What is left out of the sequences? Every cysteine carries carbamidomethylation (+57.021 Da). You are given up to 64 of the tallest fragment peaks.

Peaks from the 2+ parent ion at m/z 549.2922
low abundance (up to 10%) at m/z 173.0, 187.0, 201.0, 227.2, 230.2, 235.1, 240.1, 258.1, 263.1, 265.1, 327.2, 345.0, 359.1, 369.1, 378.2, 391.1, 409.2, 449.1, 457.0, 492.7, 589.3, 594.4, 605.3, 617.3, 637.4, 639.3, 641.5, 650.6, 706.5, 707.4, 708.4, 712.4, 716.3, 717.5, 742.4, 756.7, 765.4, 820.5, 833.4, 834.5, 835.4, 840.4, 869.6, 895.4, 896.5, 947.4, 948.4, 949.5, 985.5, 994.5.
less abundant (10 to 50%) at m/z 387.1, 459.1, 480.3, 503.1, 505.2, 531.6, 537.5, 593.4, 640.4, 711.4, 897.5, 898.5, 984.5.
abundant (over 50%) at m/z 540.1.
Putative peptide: LSGEAFDINK[Label:2H(4)]
Chance of being right: 99%
Modifications: a SILAC label on K10
Matched intensity: 52%
Neutral mass: 1096.570 Da
Identified fragments: 201.0 is b2, 230.2 is a3, 240.1 is b3-H2O, 258.1 is b3, 265.1 is y2, 369.1 is b4-H2O, 378.2 is y3, 387.1 is b4, 492.7 is y9²⁺, 540.1 is p-H2O²⁺, 605.3 is b6, 640.4 is y5, 641.5 is y5 iso1, 711.4 is y6, 712.4 is y6 iso1, 833.4 is b8, 840.4 is y7, 897.5 is y8, 898.5 is y8 iso1, 947.4 is b9, 948.4 is b9 iso1, 984.5 is y9, 985.5 is y9 iso1

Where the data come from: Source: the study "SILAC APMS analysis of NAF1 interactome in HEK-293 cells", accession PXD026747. The sample was prepared from Homo sapiens. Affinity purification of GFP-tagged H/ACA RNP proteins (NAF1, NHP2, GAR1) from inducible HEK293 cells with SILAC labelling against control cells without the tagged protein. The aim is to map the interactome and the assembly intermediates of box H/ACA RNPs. Enzyme: trypsin. Mass spectrometer: LTQ Orbitrap Elite. MS2 resolution: low (0.5 m/z tolerance).